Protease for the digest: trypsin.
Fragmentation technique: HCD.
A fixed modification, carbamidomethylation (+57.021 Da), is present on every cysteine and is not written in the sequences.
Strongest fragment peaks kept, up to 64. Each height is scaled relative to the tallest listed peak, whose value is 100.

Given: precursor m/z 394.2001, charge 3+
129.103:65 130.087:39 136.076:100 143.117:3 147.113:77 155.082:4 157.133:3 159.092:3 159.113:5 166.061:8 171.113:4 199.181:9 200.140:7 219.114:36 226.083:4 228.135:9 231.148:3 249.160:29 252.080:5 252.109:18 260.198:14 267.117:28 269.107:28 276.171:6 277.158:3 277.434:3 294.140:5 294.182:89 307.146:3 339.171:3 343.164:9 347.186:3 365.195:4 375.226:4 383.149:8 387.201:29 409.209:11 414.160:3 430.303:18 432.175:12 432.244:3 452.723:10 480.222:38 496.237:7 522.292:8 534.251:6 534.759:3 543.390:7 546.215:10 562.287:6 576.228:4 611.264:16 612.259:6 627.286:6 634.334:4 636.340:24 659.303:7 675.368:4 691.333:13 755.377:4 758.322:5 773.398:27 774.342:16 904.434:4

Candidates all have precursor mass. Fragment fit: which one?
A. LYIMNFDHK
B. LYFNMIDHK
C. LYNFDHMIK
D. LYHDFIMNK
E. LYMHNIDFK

Answer: E, LYMHNIDFK. Matched b and y fragment ions: 5 for A, 5 for B, 6 for C, 5 for D and 12 for E.

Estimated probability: 99%
Peak annotations:
- y1, 147.113
- y2, 294.182
- y3, 409.209
- y4, 522.292
- y5, 636.340
- y6, 773.398
- y6^2, 387.201
- y7, 904.434
- y7^2, 452.723
- y8^2, 534.251
- b2, 277.158
- b5, 659.303
- y1-18, 129.103
- y1-17, 130.087
- y2-18, 276.171
- y6-18, 755.377
- a2, 249.160
- internal NI-28, 200.140
- internal NI, 228.135
- internal HN, 252.109
- internal MH, 269.107
- internal NID, 343.164
- internal HNI, 365.195
- internal MHN, 383.149
- internal YMH, 432.175
- internal HNID, 480.222
- internal MHNI, 496.237
- internal YMHN, 546.215
- immonium Y, 136.076